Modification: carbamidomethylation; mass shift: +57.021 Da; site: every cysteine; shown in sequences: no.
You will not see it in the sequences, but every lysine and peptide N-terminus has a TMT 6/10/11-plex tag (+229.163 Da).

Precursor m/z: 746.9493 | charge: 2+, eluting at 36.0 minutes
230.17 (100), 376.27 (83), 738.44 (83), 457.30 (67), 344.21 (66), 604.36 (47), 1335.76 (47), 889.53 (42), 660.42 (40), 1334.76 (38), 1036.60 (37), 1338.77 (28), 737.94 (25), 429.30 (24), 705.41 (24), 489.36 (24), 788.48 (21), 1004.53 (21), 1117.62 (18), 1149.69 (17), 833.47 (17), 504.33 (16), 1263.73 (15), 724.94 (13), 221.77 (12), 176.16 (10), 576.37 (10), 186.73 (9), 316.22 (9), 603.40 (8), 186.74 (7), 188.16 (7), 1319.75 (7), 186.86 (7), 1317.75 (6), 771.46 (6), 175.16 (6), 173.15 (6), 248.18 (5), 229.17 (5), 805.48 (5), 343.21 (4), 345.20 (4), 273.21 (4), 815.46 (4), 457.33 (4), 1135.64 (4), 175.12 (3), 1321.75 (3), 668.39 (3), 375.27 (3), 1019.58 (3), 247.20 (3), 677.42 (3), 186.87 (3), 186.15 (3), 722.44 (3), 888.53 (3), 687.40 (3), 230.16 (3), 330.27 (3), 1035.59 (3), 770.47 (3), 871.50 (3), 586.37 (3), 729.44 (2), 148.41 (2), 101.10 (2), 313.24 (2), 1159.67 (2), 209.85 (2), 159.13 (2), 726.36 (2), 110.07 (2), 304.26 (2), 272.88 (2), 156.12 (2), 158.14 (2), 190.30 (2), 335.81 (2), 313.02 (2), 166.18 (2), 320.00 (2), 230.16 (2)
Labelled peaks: y1 (376.27); y2 (489.36); y3 (603.40); y4 (660.42); y5 (788.48); y6 (889.53); y7 (1036.60); y8 (1149.69); b1 (344.21); b2 (457.30); b3 (604.36); b4 (705.41); b5 (833.47); b7 (1004.53); b8 (1117.62); y3-NH3 (586.37); y5-NH3 (771.46); y7-NH3 (1019.58); b4-H2O (687.40); b5-H2O (815.46); a1 (316.22); a2 (429.30); a3 (576.37); a4 (677.42); a5 (805.48); p-H2O++ (737.94); p-NH3++ (738.44); intact tag (230.17)
Sequence: NLFTQGNIK [99%]
Modified residues: only the fixed ones
Formula: C62[13C]8H115N15[15N]2O18
Calculated mass: 1491.8815 Da
Matched intensity: 70%
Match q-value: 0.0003
Source protein: Uridylate kinase (pyrH, A0ABX6NEZ3)
Taxon: Oceanidesulfovibrio marinus
Precursor neutral mass: 1491.884 Da
Stretches of unproven order: none

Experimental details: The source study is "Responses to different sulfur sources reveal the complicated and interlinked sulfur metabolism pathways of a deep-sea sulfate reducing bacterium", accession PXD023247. Sample from Oceanidesulfovibrio marinus. Digested with trypsin. MS instrument: Q Exactive Plus | fragmentation: HCD.